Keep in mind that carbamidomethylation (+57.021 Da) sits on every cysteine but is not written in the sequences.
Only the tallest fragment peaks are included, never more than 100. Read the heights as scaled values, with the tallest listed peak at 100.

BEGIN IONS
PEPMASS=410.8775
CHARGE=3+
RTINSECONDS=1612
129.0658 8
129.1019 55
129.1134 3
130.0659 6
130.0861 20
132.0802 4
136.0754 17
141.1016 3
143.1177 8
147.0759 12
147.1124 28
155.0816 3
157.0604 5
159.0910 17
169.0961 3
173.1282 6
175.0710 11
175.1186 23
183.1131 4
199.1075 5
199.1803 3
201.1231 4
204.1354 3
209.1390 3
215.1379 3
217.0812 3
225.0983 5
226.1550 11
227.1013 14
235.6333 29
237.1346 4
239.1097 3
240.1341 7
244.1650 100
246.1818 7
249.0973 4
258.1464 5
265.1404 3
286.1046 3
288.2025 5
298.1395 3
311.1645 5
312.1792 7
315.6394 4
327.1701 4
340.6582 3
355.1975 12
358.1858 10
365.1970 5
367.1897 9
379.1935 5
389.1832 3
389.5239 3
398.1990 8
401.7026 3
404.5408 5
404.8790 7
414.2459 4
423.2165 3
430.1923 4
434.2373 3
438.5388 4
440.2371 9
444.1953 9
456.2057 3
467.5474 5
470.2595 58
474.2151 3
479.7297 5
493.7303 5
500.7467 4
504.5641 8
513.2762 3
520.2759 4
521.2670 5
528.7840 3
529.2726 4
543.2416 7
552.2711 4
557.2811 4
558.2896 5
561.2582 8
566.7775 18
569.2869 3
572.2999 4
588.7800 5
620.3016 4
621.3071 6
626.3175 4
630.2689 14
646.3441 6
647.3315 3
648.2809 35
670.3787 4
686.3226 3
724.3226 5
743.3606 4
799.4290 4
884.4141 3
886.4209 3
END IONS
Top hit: SSEKESLPEPK (99%)
Mods: none; Elemental formula: C52H87N13O21; Share of listed intensity explained: 57%; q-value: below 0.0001; Neutral mass: 1229.611 Da; Order taken from the database: E3-K4, P8-E9
Fragment ions: 244.17 (y2), 470.26 (y4), 129.10 (y1-H2O), 648.28 (b6), 235.63 (y4++), 147.11 (y1), 130.09 (y1-NH3), 630.27 (b6-H2O), 227.10 (int(PE)), 147.08 (a2), 355.20 (y3-H2O), 175.07 (b2), 226.16 (y2-H2O), 561.26 (b5), 240.13 (int(EK-H2O)), 404.88 (precursor-H2O+++), 543.24 (b5-H2O), 173.13 (int(SL-CO)), 199.11 (int(PE-CO)), 258.15 (int(EK)), 157.06 (b2-H2O), 743.36 (b7-H2O), 572.30 (y10++), 315.64 (b6-H2O++), 201.12 (int(SL)), 670.38 (y6), 520.28 (y9-NH3++), 799.43 (y7), 183.11 (int(SL-H2O)), 474.22 (int(SEKE)), 528.78 (y9++), 217.08 (int(SE)), 286.10 (b3-H2O)

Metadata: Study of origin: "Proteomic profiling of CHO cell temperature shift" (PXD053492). organism=Cricetulus griseus. Recorded for this sample: strain: CHO-K1 (monoclonal antibody producing); material: cells; medium: SFM-II; treatment: 37 °C (no shift). The digestion used trypsin. Recorded with HCD fragmentation (instrument: Orbitrap Eclipse).